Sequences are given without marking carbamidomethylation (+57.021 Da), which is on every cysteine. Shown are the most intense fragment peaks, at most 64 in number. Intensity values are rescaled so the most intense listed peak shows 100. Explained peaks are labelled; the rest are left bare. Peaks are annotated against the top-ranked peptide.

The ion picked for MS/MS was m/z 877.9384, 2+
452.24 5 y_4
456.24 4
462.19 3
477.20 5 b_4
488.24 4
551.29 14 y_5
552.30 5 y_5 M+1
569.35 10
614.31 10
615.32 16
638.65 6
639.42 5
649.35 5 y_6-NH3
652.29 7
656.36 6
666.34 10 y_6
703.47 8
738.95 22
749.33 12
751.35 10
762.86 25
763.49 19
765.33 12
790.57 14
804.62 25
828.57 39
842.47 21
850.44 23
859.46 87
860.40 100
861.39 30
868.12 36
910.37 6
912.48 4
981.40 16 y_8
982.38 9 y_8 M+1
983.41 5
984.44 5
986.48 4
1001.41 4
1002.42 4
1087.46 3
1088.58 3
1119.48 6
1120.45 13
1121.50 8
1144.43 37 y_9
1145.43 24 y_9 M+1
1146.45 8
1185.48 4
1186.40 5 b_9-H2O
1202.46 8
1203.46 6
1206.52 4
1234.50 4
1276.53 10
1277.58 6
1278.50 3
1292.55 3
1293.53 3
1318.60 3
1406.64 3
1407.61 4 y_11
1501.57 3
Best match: YLAEK[Label:13C(6)]YEWDVAEAR[Label:13C(6)] (long shot, 35%); alternatively none of these (likely, 65%)

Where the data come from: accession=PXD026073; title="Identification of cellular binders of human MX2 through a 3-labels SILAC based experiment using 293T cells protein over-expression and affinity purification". The origin of the sample is Homo sapiens. Sample details: strain: 293T; material: cell lysate; extract: streptavidin affinity purification. Proteolysis was carried out with trypsin. The spectra were recorded on LTQ Orbitrap Velos. Fragments were measured at unit resolution, so match them within 0.5 m/z.